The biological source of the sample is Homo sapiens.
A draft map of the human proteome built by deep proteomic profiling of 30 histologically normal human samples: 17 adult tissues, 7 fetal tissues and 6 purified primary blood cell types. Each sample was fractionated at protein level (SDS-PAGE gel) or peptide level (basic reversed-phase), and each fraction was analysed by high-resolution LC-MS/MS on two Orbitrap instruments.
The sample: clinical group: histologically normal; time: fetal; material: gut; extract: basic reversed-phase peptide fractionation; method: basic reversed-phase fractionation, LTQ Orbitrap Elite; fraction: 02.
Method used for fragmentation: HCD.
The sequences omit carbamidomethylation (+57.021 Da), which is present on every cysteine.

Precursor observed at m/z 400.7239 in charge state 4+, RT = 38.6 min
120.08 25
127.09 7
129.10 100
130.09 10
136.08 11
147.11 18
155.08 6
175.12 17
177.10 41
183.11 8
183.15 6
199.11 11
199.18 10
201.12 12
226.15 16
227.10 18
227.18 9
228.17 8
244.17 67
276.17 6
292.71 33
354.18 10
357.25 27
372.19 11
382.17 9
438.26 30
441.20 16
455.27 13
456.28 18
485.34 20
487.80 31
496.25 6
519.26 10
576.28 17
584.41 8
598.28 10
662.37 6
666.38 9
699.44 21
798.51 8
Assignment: GFKGEGPEVDVKLPK
Posterior probability: 0.99
Mods: none; Calculated monoisotopic mass: 1598.8668 Da; Precursor mass error: -0.2 ppm; Intensity explained: 74%; Bonds covered: 9 of 14; Taxon: Homo sapiens; Measured neutral mass: 1598.866 Da
Ion assignments: 120.08 (Imm-F), 127.09 (internal GP-CO), 129.10 (y1-H2O), 130.09 (y1-NH3), 147.11 (y1), 155.08 (internal GP), 177.10 (a2), 199.11 (internal PE-CO), 226.15 (y2-H2O), 227.10 (internal PE), 228.17 (internal VK), 244.17 (y2), 276.17 (internal FK), 292.71 (y5^2), 357.25 (y3), 372.19 (internal KGEG), 441.20 (internal PEVD), 455.27 (y8-H2O^2), 456.28 (internal DVKL), 485.34 (y4), 519.26 (b5), 576.28 (b6), 584.41 (y5), 699.44 (y6), 798.51 (y7)